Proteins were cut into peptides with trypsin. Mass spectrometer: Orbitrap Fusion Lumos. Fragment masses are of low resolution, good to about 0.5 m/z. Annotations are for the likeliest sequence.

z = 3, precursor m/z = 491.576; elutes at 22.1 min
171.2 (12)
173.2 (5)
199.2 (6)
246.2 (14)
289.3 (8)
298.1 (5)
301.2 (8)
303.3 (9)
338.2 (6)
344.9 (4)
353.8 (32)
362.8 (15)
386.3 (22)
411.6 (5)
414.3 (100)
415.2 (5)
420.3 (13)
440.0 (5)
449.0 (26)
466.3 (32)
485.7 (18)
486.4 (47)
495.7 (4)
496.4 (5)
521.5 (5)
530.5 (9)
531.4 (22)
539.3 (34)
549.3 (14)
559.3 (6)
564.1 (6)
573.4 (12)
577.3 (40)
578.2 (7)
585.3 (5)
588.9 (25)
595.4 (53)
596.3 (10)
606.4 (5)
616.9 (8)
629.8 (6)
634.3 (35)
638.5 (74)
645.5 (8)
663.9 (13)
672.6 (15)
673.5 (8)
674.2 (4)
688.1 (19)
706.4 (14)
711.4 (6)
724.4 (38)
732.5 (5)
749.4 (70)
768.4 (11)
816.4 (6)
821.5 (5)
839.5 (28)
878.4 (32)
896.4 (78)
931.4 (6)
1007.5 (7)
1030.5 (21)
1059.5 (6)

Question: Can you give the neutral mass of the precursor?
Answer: 1471.706 Da [(m/z − 1.00728) × 3].

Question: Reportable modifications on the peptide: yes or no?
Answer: No.

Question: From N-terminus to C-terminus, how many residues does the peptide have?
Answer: 12 residues long.

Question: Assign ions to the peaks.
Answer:
ion	m/z
y2 +RK	303.3
y3 +Y	466.3
y4 +E	595.4
y5 +E	724.4
y5 2+	362.8
y6 +D	839.5
y6 2+	420.3
y7 +G	896.4
y7 2+	449.0
y8 +Y	1059.5
y8 2+	530.5
y8 3+	353.8
b3 +RGS	301.2
b4 +L	414.3
b5 +Y	577.3
b5 2+	289.3
b6 +G	634.3
b7 +D	749.4
b8 +E	878.4
b9 +E	1007.5
b11 2+ +YR	663.9
y5-H2O	706.4
b5-H2O	559.3
a4	386.3
a5	549.3
precursor-H2O 3+	485.7
b4 13C	415.2
b5 13C	578.2
y4 13C	596.3

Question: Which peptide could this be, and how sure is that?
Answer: RGSLYGDEEYRK [secure, 99%]

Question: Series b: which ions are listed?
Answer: b3, b4, b5, b6, b7, b8, b9 and b11.